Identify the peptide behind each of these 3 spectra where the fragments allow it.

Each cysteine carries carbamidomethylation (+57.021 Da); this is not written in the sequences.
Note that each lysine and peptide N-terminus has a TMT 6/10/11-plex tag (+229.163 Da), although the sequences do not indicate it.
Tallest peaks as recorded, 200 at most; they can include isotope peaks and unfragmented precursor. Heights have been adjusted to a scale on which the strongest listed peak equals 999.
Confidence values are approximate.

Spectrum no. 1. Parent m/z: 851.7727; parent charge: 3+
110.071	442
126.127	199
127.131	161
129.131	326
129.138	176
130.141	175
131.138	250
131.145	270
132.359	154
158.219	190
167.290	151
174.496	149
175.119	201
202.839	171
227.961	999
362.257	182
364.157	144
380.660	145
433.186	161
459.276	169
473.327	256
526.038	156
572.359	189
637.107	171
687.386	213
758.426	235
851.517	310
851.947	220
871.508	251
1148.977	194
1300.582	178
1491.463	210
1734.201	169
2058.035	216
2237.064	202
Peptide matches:
1) TQIDALCANHSQELQALQQR [0.90]
PTMs: only the fixed ones
Intensity explained: 41%
Cleavages seen: 6 of 19
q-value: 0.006
Order not shown by the fragments: T1-Q2, C7-Q19
Fragment assignments:
110.071	imm H
126.127	reporter ion
127.131	reporter ion
129.131	reporter ion
129.138	reporter ion
130.141	reporter ion
131.138	reporter ion
131.145	reporter ion
175.119	y1
459.276	b2
572.359	b3
687.386	b4
758.426	b5
871.508	b6

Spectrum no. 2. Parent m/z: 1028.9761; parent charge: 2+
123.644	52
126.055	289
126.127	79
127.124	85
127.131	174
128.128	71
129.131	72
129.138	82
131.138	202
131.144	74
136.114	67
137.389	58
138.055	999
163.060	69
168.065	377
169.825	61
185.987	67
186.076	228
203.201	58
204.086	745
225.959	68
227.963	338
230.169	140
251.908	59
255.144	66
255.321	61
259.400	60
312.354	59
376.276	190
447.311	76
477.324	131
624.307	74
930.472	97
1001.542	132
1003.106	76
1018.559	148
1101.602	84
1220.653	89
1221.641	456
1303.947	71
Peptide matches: no peptide assigned

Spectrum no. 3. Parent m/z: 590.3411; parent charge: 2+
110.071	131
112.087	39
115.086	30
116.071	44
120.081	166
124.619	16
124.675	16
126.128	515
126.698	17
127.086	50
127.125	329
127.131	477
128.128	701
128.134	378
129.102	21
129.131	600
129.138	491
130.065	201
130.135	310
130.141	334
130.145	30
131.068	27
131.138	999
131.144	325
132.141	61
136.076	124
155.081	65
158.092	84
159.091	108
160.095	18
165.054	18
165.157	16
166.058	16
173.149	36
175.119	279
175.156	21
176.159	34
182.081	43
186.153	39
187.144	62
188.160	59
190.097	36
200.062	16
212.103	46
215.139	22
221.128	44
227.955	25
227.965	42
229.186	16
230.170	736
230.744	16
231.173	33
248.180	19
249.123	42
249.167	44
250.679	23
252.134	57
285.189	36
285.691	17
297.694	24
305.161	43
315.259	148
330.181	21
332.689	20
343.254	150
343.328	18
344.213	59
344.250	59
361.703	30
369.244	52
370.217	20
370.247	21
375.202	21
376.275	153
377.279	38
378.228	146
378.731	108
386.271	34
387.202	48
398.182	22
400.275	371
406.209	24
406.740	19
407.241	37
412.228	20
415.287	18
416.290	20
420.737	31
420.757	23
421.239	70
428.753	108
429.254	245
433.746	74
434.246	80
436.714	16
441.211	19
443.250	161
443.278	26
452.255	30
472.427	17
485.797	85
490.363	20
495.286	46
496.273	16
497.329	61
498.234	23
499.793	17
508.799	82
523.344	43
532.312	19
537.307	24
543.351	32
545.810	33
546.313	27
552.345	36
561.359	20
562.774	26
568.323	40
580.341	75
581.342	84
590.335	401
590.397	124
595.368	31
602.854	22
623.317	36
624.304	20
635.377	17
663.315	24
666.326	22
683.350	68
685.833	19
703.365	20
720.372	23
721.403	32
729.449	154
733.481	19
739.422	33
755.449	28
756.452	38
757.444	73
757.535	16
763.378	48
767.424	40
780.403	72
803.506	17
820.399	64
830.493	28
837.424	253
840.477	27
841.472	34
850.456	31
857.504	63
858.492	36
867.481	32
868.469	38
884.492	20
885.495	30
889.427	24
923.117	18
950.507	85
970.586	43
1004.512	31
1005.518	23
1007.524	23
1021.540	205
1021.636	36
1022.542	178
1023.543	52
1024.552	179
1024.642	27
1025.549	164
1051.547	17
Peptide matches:
1) IGPPYTFR [0.90]
PTMs: only the fixed ones
Intensity explained: 60%
Cleavages seen: 6 of 7
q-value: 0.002
Order not shown by the fragments: P4-Y5
Fragment assignments:
112.087	imm R-NH3
120.081	imm F
126.128	reporter ion
127.125	reporter ion
127.131	reporter ion
128.128	reporter ion
128.134	reporter ion
129.131	reporter ion
129.138	reporter ion
130.135	reporter ion
130.141	reporter ion
130.145	reporter ion
131.138	reporter ion
131.144	reporter ion
132.141	reporter ion isotope
136.076	imm Y
158.092	y1-NH3
175.119	y1
230.170	whole tag
231.173	whole tag isotope
252.134	internal-GPP
305.161	y2-NH3
315.259	a1
343.254	b1
400.275	b2
406.209	y3-NH3
497.329	b3
590.335	parent++
666.326	y5-NH3
683.350	y5
729.449	a5
757.444	b5
763.378	y6-NH3
780.403	y6
820.399	y7-NH3
830.493	a6
837.424	y7
840.477	b6-H2O
858.492	b6

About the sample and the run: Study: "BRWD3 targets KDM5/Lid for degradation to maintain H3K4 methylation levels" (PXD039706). Taxon: Drosophila melanogaster. Experimental condition: material: embryos; time: 18-24 h after egg laying; extract: anti-HA immunoprecipitation; mixed conditions: BRWD3-HA IP and Oregon-R control IP, 3 replicates each. Proteins were subjected to digestion with trypsin. Mass spectrometer Orbitrap Fusion, fragmentation HCD.